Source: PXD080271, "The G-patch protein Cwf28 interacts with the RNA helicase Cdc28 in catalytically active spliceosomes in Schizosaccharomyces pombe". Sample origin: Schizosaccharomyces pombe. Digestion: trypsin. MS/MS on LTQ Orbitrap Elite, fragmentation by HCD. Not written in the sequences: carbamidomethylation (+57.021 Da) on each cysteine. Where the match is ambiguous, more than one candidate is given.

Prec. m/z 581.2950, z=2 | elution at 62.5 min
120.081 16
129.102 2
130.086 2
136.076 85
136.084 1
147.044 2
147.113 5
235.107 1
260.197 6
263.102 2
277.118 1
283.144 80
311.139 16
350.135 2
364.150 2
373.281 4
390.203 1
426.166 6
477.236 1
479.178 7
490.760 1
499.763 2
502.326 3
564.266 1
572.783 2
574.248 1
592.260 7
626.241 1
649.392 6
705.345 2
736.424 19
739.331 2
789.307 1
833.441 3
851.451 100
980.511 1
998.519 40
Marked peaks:
- 147.113: y1
- 260.197: y2
- 373.281: y3
- 502.326: y4
- 649.392: y5
- 736.424: y6
- 851.451: y7
- 998.519: y8
- 499.763: y8++
- 311.139: b2
- 426.166: b3
- 789.307: b6
- 129.102: y1-H2O
- 130.086: y1-NH3
- 833.441: y7-H2O
- 980.511: y8-H2O
- 490.760: y8-H2O++
- 283.144: a2
- 572.783: precursor-NH3++
- 235.107: internal SF
- 263.102: internal FD
- 277.118: internal FE
- 350.135: internal FDS
- 364.150: internal SFE
- 390.203: internal FEI
- 477.236: internal SFEI
- 479.178: internal DSFE
- 120.081: Imm-F
- 136.076: Imm-Y
Putative peptide: YFDSFEILK 99%
Chemical formula: C57H80N10O16 | Mass error: +0.1 ppm | Matched intensity: 96% | Backbone bonds with an ion: 8 of 8 | Protein's organism: Schizosaccharomyces pombe | Precursor neutral mass: 1160.575 Da | Residues whose order the peaks leave open: none